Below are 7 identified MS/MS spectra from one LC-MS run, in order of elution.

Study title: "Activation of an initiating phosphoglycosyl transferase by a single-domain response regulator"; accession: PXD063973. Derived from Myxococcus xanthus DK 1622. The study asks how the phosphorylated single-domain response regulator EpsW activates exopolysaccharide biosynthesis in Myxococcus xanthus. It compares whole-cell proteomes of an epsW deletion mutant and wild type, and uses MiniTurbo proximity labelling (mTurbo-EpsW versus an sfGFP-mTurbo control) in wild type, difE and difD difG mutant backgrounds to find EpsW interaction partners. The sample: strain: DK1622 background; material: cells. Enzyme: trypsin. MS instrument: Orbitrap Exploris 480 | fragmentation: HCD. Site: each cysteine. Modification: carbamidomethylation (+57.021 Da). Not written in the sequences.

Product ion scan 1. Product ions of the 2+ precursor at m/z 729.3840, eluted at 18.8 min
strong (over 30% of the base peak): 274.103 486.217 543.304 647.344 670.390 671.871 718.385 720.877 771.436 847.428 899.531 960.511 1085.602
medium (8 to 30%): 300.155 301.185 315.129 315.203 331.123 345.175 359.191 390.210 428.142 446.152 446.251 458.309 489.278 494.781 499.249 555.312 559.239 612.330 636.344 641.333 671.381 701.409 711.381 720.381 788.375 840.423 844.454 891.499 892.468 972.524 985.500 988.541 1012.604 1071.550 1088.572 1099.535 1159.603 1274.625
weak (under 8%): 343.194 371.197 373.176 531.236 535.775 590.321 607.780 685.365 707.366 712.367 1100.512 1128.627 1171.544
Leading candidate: DAGSDIKTPDVIAR
Probability: 0.99
Annotation: y4 at 458.309; y6 at 670.390; y7 at 771.436; y8 at 899.531; y9 at 1012.604; y12++ at 636.344; y13++ at 671.871; b4 at 331.123; b5 at 446.152; b6 at 559.239; b8 at 788.375; b11 at 1099.535; y10-H2O++ at 555.312; b5-H2O at 428.142; precursor-H2O++ at 720.381; precursor-NH3++ at 720.877

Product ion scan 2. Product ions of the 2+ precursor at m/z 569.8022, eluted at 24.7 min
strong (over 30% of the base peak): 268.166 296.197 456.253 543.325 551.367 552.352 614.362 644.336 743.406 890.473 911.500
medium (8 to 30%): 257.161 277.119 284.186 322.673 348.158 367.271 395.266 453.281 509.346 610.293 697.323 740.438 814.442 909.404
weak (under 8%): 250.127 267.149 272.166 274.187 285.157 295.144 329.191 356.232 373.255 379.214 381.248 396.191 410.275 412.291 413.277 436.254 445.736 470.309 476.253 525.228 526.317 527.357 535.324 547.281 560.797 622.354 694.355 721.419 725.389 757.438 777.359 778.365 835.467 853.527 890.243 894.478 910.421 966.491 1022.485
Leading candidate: TFFEAPTVAR
Probability: 0.85
Annotation: y5 at 543.325; y5++ at 272.166; y6 at 614.362; y7 at 743.406; y8 at 890.473; y8++ at 445.736; b3 at 396.191; b4 at 525.228; y7-H2O at 725.389; precursor-H2O++ at 560.797; int. FEA at 348.158
Probable co-eluting peptide: LLPGLPATEAR/2 at m/z 569.34, with b4 at 381.248; y5 at 547.281; y6 at 644.336; y8 at 814.442; y9 at 911.500

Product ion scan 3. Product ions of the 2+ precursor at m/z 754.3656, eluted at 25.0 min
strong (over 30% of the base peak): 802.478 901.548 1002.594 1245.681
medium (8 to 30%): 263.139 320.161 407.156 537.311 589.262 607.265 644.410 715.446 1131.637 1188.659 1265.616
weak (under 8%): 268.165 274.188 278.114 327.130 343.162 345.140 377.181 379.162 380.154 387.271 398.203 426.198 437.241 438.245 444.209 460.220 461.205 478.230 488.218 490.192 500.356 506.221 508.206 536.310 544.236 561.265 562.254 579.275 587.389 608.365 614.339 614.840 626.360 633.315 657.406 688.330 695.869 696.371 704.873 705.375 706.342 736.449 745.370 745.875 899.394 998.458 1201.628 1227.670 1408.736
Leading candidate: QNPGLVDVDM(ox)TFR
Probability: 0.90
Annotation: y7 at 899.394; y8 at 998.458; y11 at 1265.616; y11++ at 633.315; y11-CH4SO at 1201.628; b4-NH3 at 380.154; b7-H2O at 706.342; precursor-H2O++ at 745.370; precursor-H2O++ iso1 at 745.875
Probable co-eluting peptide: VYGGETVSAGSILVR/2 at m/z 754.41, with b2 at 263.139; y2 at 274.188; b3 at 320.161; b4 at 377.181; y3 at 387.271; y4 at 500.356; b5 at 506.221; y5 at 587.389; y6 at 644.410; y7 at 715.446; y8 at 802.478; y9 at 901.548; y10 at 1002.594; y11 at 1131.637; y12 at 1188.659; y13 at 1245.681; y14 at 1408.736

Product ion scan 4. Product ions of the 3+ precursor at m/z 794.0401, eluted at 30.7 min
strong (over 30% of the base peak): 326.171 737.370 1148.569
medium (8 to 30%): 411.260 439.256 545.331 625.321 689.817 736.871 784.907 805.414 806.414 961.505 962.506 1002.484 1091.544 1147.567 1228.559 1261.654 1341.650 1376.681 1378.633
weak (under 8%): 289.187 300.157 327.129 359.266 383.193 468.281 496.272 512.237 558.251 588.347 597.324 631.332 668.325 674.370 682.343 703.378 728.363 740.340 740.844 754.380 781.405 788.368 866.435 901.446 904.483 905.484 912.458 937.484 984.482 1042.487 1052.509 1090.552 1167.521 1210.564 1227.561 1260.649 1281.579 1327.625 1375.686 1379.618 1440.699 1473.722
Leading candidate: DAQKDPVFTPNDDAYDWLAAK
Probability: 0.90
Annotation: y3 at 289.187; y5 at 588.347; y6 at 703.378; y7 at 866.435; y8 at 937.484; y9 at 1052.509; y10 at 1167.521; y11 at 1281.579; y12 at 1378.633; y12++ at 689.817; y13++ at 740.340; b5 at 558.251; b7 at 754.380; b8 at 901.446; b9 at 1002.484; b9-H2O at 984.482; precursor-NH3+++ at 788.368; y13++ iso1 at 740.844
Probable co-eluting peptide: LPDLGEGVMEGELVK/2 at m/z 793.41, with b3 at 326.171; y3 at 359.266; b4 at 439.256; y5 at 545.331; b6 at 625.321; y6 at 674.370; b7 at 682.343; b8 at 781.405; y7 at 805.414; y8 at 904.483; y9 at 961.505; y11 at 1147.567; b12 at 1227.561; y12 at 1260.649

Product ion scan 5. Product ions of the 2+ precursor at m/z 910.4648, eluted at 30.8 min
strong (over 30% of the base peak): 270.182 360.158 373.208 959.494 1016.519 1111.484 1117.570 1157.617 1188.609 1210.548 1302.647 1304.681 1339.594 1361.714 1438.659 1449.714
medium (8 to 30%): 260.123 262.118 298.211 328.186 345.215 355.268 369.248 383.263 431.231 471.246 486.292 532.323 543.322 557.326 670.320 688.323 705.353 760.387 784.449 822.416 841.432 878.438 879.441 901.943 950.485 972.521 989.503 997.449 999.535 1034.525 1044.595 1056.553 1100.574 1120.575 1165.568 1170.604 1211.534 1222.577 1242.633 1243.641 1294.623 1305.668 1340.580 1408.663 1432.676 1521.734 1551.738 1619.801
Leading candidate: MDLVGFGTSQGAVALPEK
Probability: 0.99
Annotation: y3 at 373.208; y4 at 486.292; y5 at 557.326; y8 at 784.449; y10 at 999.535; y11 at 1100.574; y12 at 1157.617; y13 at 1304.681; y14 at 1361.714; b3 at 360.158; precursor-NH3++ at 901.943; int. GFG at 262.118; int. LVG at 270.182; int. DLV at 328.186
Probable co-eluting peptide: TTGIFNATGPSQDLLMR/2 at m/z 911.46, with b3 at 260.123; y4 at 532.323; b7 at 705.353; y8 at 959.494; y9 at 1016.519; y10 at 1117.570; y11 at 1188.609; y12 at 1302.647; y13 at 1449.714

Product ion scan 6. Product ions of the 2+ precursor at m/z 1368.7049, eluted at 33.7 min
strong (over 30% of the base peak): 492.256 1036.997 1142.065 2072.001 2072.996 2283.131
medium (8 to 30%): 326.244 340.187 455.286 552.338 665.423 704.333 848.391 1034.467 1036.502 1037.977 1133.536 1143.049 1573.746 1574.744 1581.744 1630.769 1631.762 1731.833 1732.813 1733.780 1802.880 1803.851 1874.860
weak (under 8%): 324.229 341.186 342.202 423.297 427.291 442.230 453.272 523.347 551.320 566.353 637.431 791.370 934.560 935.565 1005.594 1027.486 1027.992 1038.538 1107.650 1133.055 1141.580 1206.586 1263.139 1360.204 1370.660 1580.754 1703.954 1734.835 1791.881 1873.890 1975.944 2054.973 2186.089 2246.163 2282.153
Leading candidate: LVLEPIPTAATGPGGTQVWGSPDPGYR
Probability: 0.99
Annotation: y4 at 492.256; y6 at 704.333; y7 at 791.370; y8 at 848.391; y9 at 1034.467; y10 at 1133.536; y15 at 1573.746; y16 at 1630.769; y17 at 1731.833; y18 at 1802.880; y19 at 1873.890; y21 at 2072.001; y21++ at 1036.502; y23 at 2282.153; y23++ at 1141.580; b3 at 326.244; b4 at 455.286; b5 at 552.338; b6 at 665.423; b9 at 934.560; b10 at 1005.594; y21-NH3 at 2054.973; y21-H2O++ at 1027.486; y21-NH3++ at 1027.992; y23-NH3++ at 1133.055; a4 at 427.291; a6 at 637.431; precursor-NH3++ at 1360.204; int. LEP at 340.187; int. VLE at 342.202; int. PTAAT at 442.230; int. LEPI at 453.272; int. PIPTAA at 551.320; y15 iso1 at 1574.744; y16 iso1 at 1631.762

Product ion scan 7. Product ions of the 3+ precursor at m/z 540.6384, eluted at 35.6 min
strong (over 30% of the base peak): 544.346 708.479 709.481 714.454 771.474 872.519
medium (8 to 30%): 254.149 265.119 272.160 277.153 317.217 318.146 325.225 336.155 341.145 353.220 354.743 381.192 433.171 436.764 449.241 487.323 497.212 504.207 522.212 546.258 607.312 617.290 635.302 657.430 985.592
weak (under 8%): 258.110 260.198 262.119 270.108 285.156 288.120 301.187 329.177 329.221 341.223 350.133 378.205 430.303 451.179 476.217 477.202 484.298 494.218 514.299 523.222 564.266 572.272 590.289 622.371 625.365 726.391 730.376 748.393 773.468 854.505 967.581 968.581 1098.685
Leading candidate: ADATYLITGGLGGLGLK
Probability: 0.99
Annotation: y2 at 260.198; y3 at 317.217; y4 at 430.303; y5 at 487.323; y6 at 544.346; y7 at 657.430; y7++ at 329.221; y8 at 714.454; y9 at 771.474; y10 at 872.519; y10++ at 436.764; y11 at 985.592; y12 at 1098.685; b3 at 258.110; b5 at 522.212; b6 at 635.302; b7 at 748.393; y10-H2O at 854.505; y11-H2O at 967.581; y11-NH3 at 968.581; y11-H2O++ at 484.298; y13-H2O++ at 622.371; b4-H2O at 341.145; b5-H2O at 504.207; b6-H2O at 617.290; b7-H2O at 730.376; a6 at 607.312; int. ITG-H2O at 254.149; int. TY at 265.119; int. DAT-H2O at 270.108; int. ITG at 272.160; int. YL at 277.153; int. GGLG at 285.156; int. DAT at 288.120; int. ATY-H2O at 318.146; int. ATY at 336.155; int. TYL at 378.205; int. ATYL at 449.241; int. DATY at 451.179